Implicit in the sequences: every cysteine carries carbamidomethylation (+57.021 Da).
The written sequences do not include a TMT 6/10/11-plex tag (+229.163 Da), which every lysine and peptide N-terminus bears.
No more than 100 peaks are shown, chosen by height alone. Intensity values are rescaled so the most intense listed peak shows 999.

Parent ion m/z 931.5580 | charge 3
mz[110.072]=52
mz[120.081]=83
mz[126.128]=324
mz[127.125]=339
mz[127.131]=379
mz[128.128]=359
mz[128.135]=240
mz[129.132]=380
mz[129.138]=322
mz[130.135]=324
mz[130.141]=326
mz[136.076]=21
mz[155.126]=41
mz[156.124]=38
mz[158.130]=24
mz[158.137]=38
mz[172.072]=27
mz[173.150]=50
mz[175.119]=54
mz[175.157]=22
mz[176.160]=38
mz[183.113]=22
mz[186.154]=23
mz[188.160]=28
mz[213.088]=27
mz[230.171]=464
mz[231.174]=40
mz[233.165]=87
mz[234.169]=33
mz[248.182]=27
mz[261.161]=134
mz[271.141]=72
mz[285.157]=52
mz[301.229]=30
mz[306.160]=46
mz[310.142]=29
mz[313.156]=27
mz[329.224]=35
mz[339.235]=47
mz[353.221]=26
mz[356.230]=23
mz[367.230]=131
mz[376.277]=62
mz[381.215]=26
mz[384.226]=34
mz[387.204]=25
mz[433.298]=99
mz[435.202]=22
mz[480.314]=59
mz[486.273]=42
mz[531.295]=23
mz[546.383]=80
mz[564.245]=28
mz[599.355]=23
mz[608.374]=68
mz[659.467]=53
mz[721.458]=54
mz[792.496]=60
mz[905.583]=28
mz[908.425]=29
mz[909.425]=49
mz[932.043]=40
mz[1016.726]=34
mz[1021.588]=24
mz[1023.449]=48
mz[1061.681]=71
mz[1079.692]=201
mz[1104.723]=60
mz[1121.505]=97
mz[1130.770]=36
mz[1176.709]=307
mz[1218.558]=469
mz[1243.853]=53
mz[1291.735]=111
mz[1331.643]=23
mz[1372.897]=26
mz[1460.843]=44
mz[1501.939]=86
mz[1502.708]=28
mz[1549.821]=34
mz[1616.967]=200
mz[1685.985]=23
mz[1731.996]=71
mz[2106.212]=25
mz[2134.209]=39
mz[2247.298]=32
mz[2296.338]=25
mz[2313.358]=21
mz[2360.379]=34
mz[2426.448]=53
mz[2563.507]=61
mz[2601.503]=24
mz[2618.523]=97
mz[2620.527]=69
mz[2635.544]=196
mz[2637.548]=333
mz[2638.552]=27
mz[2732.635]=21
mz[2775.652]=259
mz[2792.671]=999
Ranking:
1) HLQLAIRN(+0.98)DEELNKLLGK: 0.99
Chemical formula: C116[13C]12H217N30[15N]3O35; Calculated mass: 2791.6528 Da; Matched intensity: 65%; Backbone bonds with an ion: 17 of 17; Measured neutral mass: 2791.652 Da
Peak identities: 2792.671 [precursor] | 230.171 [intact tag] | 129.132 [reporter] | 127.131 [reporter] | 128.128 [reporter] | 127.125 [reporter] | 130.141 [reporter] | 126.128 [reporter] | 130.135 [reporter] | 129.138 [reporter] | 1176.709 [b8] | 128.135 [reporter] | 1616.967 [y10] | 367.230 [b1] | 1291.735 [b9] | 433.298 [y2] | 1501.939 [y9] | 546.383 [y3] | 1061.681 [b7] | 1731.996 [y11] | 608.374 [b3] | 376.277 [y1] | 792.496 [b5] | 480.314 [b2] | 721.458 [b4] | 659.467 [y4] | 2426.448 [y17] | 1243.853 [y7] | 110.072 [immonium H] | 339.235 [a1] | 231.174 [intact tag 13C] | 2134.209 [b14] | 1130.770 [y6] | 2360.379 [b16] | 1016.726 [y5] | 1549.821 [b11] | 2247.298 [b15] | 905.583 [b6] | 1372.897 [y8] | 2106.212 [a14] | 2296.338 [y16-NH3] | 2313.358 [y16]

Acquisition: Taxonomy: Homo sapiens. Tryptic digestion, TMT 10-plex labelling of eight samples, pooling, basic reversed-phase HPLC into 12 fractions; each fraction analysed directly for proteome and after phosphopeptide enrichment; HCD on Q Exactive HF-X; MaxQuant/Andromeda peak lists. The peptides result from digestion with trypsin. Data were collected on Q Exactive HF-X. Multiply charged fragments may be listed at their singly charged m/z, since the data were charge-deconvoluted.